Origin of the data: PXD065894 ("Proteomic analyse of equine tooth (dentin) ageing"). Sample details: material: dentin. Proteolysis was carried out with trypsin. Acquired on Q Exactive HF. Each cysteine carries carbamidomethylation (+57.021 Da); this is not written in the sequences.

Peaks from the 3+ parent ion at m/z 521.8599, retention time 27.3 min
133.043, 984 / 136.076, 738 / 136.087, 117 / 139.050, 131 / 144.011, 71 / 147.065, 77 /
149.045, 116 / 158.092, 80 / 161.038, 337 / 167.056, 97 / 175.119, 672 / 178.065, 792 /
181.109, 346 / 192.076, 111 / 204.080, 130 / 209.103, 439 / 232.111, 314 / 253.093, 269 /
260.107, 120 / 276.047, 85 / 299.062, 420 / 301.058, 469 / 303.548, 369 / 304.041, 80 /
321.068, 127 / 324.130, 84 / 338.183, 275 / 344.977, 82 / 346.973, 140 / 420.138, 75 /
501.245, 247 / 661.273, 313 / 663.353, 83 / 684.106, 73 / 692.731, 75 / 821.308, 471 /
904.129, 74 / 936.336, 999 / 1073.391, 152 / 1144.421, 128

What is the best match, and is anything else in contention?
  CCVAHDCCYYR | 0.99

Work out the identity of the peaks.
a1	133.043
immonium Y	136.076
y1-17	158.092
y1	175.119
int AH-28	181.109
int AH	209.103
int CV-28	232.111
int HD	253.093
int CV	260.107
b2	321.068
int AHD	324.130
y2	338.183
b3	420.138
y3	501.245
y4	661.273
y5	821.308
y6	936.336
y7	1073.391
y8	1144.421

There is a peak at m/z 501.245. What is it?
For m/z 501.245, the assignment is y3: the last 3 residues (YYR), charge 1+.

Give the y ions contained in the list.
y1, y2, y3, y4, y5, y6, y7 and y8.

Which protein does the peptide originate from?
Phospholipase A2 (PLA2G2A, A0A9L0RFD9), residues 159 to 169.